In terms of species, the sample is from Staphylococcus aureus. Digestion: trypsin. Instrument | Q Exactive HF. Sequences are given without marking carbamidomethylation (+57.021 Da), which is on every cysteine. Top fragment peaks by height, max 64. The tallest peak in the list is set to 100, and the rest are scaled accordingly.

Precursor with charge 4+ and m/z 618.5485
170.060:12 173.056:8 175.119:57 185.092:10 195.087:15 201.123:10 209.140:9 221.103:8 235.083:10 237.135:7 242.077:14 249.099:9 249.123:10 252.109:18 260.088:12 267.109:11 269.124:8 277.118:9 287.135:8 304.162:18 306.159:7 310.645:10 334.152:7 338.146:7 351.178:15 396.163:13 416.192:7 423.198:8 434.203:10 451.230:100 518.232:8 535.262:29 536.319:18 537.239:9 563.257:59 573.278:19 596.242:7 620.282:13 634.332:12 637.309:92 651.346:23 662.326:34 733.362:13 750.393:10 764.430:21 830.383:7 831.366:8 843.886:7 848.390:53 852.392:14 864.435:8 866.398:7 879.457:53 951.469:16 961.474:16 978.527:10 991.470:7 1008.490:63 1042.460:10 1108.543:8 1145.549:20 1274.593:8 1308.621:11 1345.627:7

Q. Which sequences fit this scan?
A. ETVNHVADLFAEHGSNIWFER, probability 99%

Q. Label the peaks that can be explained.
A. 451.230 is y3, 637.309 is y4, 1008.490 is y8, 563.257 is b5-H2O, 175.119 is y1, 848.390 is b8-H2O, 662.326 is b6-H2O, 1145.549 is y9, 573.278 is y9²⁺, 304.162 is y2, 252.109 is internal NH, 951.469 is y7, 961.474 is b9-H2O, 351.178 is internal VNH, 195.087 is internal HG, 852.392 is b16-H2O²⁺, 733.362 is b7-H2O, 396.163 is internal HGSN, 620.282 is y4-NH3, 1308.621 is b12-H2O, 267.109 is internal EH, 434.203 is y3-NH3, 201.123 is internal TV, 249.123 is internal FE-CO, 750.393 is y5, 310.645 is y4-NH3²⁺, 209.140 is internal HV-CO, 249.099 is internal EH-H2O, 277.118 is internal FE, 287.135 is y2-NH3, 1274.593 is y10, 423.198 is internal HVAD, 1108.543 is b10-H2O, 864.435 is y6, 334.152 is internal WF, 237.135 is internal HV, 991.470 is y8-NH3, 306.159 is internal WF-CO, 338.146 is internal AEH, 1345.627 is y11, 866.398 is b8

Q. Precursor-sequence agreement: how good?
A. Computed m/z 618.5489, giving -0.7 ppm error.

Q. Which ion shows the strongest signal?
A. The peak at m/z 451.230 is assigned to y3, which represents the last 3 residues (FER), charge 1+.

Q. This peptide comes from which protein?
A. Isoleucine--tRNA ligase (ileS, P41972), residues 478 to 498; the same sequence is also encoded elsewhere (other genes: 2).

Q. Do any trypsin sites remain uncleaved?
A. No site was missed.